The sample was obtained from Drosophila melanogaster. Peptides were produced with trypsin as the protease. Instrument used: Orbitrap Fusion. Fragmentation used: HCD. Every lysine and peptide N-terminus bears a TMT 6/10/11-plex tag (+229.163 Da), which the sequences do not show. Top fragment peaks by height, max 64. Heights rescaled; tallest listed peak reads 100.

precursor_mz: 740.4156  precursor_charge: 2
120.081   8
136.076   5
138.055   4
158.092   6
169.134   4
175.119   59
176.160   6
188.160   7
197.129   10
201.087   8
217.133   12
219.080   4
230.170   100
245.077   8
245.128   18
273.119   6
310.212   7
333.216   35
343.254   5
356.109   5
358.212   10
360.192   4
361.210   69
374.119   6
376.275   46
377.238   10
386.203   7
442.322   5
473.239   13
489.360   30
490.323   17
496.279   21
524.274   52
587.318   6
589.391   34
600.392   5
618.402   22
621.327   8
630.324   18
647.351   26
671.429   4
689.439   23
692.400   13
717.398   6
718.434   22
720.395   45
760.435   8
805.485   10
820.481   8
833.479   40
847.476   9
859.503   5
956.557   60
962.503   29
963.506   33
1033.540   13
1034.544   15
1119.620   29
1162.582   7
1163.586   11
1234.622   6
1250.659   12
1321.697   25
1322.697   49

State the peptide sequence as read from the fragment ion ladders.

Charge 2+ and m/z 740.4156 put the neutral mass of the precursor at 1478.817 Da.

Reading the y ions from the C-terminus, with water plus a proton (19.018) as the start:
y1 175.119: +156.101 = R
y? 647.351: +472.232 = an unresolved gap
y? 760.435: +113.084 = L/I
y? 859.503: +99.068 = V
y? 956.557: +97.054 = P
y? 1119.620: +163.063 = Y
Remainder from the last y ion to MH+: 360.20 = M with the terminal +229.16

Take a proton (1.007) as the start and read the b series from the N-terminus:
b1 361.210: +360.203 = M with the terminal +229.16
b2 524.274: +163.064 = Y
b3 621.327: +97.053 = P
b4 720.395: +99.068 = V
b5 833.479: +113.084 = L/I

So far the sequence reads MYPVL{472.232}R, with masses in place of the unread parts. L = Leu or Ile.

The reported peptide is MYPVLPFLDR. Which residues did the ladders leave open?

472.232 Da is PFLD, whose residues add up to 472.232.
Peptide mass: 1478.816 Da (calculated).

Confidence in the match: 0.99
Annotation:
m/z 120.081: imm. F
m/z 136.076: imm. Y
m/z 158.092: y1-NH3
m/z 169.134: internal PV-CO
m/z 175.119: y1
m/z 197.129: internal PV
m/z 217.133: internal PF-CO
m/z 230.170: tag ion
m/z 245.128: internal PF
m/z 273.119: y2-NH3
m/z 310.212: internal PVL
m/z 333.216: a1
m/z 358.212: internal LPF
m/z 360.192: internal YPV
m/z 361.210: b1
m/z 386.203: y3-NH3
m/z 473.239: internal PFLD
m/z 496.279: a2
m/z 524.274: b2
m/z 621.327: b3
m/z 630.324: y5-NH3
m/z 647.351: y5
m/z 692.400: a4
m/z 720.395: b4
m/z 760.435: y6
m/z 805.485: a5
m/z 833.479: b5
m/z 859.503: y7
m/z 956.557: y8
m/z 1119.620: y9
Likely co-fragmented peptide: FLVEEDAEAM(+15.99)M(+15.99)AELK, 3+, precursor 739.38. Ions: y1 376.275, y2 489.360, b2 490.323, b3 589.391, y3 618.402, y4 689.439, b4 718.434, b5 847.476, b6 962.503, b7 1033.540, b8 1162.582